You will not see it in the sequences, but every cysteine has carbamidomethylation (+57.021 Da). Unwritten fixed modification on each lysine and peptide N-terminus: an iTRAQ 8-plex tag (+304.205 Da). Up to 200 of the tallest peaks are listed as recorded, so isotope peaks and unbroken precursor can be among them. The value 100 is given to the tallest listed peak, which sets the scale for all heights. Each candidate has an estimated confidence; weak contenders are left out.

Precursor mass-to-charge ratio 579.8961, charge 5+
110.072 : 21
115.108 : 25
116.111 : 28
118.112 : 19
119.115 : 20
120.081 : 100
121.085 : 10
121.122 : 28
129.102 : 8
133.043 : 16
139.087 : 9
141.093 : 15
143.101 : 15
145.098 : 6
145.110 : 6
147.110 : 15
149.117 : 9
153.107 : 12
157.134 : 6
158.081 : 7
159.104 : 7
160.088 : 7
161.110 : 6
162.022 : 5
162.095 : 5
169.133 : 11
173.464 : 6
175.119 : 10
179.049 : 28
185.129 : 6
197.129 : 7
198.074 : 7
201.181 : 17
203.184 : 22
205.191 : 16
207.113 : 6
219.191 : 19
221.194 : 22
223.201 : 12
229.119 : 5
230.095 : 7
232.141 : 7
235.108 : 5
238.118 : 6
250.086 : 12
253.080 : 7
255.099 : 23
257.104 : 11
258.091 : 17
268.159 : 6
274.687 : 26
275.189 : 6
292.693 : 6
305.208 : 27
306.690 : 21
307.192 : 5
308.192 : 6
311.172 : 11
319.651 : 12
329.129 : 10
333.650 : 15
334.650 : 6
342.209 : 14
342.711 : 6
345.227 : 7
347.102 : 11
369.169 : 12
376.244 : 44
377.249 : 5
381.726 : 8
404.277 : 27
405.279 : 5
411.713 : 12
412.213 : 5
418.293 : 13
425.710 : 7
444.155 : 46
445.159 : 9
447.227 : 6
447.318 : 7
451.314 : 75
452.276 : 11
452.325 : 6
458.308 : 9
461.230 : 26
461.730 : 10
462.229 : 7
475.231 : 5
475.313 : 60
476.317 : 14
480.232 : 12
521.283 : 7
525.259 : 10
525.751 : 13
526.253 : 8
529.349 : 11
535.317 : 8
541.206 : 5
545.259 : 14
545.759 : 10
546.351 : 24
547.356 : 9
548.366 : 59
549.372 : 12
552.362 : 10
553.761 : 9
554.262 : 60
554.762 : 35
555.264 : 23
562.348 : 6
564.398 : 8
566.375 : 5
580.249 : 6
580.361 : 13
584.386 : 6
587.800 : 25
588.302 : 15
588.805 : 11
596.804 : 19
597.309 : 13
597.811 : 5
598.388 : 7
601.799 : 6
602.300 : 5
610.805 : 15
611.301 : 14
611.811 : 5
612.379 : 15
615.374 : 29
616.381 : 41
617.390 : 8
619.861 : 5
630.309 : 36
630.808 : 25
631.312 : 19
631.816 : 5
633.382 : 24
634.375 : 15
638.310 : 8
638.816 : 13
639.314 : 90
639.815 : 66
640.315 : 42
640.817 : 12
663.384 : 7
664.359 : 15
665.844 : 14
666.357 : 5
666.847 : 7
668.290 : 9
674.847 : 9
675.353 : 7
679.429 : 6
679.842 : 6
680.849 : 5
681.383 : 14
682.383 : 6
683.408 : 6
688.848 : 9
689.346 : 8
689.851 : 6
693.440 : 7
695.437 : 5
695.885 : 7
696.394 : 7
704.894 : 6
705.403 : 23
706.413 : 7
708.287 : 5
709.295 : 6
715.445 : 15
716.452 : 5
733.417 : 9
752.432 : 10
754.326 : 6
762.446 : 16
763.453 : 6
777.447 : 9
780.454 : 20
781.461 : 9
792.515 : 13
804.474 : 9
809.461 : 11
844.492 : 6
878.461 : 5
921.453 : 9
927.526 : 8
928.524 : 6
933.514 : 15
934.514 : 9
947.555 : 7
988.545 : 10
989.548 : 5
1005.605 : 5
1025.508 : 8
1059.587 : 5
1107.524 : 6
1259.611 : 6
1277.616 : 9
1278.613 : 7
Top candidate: AVASFFSSSCVPCADPVNFPK (confidence 0.90)
Modifications: only the fixed ones | Calculated mass: 2894.4556 Da | Precursor error: -4.0 ppm | Share of listed intensity explained: 25% | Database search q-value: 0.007 | Neutral mass: 2894.444 Da
Assignments:
reporter	115.11
reporter	116.11
reporter	118.11
reporter	119.12
reporter	121.12
immonium C(cam)	133.04
y2^2	274.69
y2^2 M+1	275.19
cleaved tag	305.21
CAD internal	347.10
b1	376.24
b1 M+1	377.25
PCAD internal	444.16
PCAD internal M+1	445.16
a2	447.32
y1	451.31
b2	475.31
b2 M+1	476.32
PCADP internal	541.21
b3	546.35
b3 M+1	547.36
y2	548.37
y2 M+1	549.37
b4-18	615.37
b4	633.38
y3	695.44
b5-18	762.45
b5-18 M+1	763.45
b5	780.45
b5 M+1	781.46
y6	1005.61

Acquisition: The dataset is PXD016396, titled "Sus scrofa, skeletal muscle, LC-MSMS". Species of origin: Sus scrofa domesticus. Recorded for this sample: run type: fraction series; strain: Duroc x Landrace x Large White crossbred; material: longissimus dorsi skeletal muscle; multiplexed diets: control (1.31% lysine), lysine deficiency (0.83% lysine), lysine rescue, pooled reference; fraction: 10. Protease: trypsin. Tandem mass spectra were obtained on Orbitrap Fusion by means of HCD fragmentation.